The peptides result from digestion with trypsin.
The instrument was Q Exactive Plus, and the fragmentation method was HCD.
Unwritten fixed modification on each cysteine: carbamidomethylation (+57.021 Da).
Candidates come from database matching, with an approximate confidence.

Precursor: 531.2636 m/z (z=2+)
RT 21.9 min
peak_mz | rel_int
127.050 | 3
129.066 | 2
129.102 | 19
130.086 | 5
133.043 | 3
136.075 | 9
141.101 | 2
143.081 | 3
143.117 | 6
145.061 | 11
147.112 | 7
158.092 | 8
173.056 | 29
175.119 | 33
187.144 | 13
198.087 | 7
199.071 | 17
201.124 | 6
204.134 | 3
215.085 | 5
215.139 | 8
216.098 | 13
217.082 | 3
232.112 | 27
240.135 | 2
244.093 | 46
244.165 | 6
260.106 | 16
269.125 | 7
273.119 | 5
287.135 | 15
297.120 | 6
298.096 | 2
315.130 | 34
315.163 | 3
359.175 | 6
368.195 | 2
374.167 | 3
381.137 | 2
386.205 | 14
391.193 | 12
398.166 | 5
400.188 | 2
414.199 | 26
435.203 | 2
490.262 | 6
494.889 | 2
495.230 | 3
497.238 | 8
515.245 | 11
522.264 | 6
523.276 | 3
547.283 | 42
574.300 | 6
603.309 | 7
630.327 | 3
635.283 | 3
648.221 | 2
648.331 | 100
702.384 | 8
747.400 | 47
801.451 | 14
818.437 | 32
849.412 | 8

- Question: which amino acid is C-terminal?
  That is arginine (R).

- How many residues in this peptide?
  It has 11 residues.

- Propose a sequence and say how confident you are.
  N[+0.9840]GAAVTGVTDR (99%)

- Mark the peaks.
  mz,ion
129.066,int. GA
143.081,int. AA
145.061,a2+
158.092,y1-NH3+
173.056,b2+
175.119,y1+
199.071,int. TD-H2O
201.124,int. VT
216.098,a3+
217.082,int. TD
244.093,b3+
273.119,y2-NH3+
287.135,a4+
297.120,b4-H2O+
315.130,b4+
374.167,y3-NH3+
386.205,a5+
391.193,y3+
414.199,b5+
490.262,y4+
497.238,b6-H2O+
515.245,b6+
522.264,precursor-H2O++
547.283,y5+
630.327,y6-H2O+
648.331,y6+
747.400,y7+
818.437,y8+

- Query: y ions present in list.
  y1, y3, y4, y5, y6, y7 and y8.